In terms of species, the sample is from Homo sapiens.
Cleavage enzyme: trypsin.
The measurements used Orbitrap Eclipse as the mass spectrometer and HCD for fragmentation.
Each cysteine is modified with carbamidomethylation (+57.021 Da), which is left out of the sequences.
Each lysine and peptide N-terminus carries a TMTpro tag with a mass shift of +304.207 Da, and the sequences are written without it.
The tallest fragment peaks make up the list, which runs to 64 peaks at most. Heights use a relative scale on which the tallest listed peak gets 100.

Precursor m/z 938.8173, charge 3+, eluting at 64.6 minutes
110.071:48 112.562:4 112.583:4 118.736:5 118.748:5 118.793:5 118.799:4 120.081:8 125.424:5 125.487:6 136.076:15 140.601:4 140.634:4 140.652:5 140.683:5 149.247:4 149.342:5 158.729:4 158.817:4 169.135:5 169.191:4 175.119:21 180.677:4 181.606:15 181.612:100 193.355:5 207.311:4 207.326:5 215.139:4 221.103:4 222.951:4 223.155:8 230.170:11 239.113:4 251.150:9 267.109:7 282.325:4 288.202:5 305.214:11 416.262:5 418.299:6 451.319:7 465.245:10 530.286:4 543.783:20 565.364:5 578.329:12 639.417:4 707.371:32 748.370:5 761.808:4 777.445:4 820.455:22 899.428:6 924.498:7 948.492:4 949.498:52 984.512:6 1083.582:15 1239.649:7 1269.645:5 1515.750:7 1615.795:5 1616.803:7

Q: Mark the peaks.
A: 175.119 is y1, 416.262 is y3, 984.512 is y7, 1083.582 is y8, 1269.645 is y10, 1615.795 is y14, 465.245 is b1, 578.329 is b2, 707.371 is b3, 820.455 is b4, 949.498 is b5, 543.783 is b6²⁺, 215.139 is int LT, 223.155 is int HL-CO, 239.113 is int EH-CO, 251.150 is int HL, 267.109 is int EH, 110.071 is imm H, 136.076 is imm Y, 305.214 is intact tag, 1616.803 is y14 M+1

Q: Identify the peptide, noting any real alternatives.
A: CLELEHLTGSTADVYLEYIQR (high, 99%)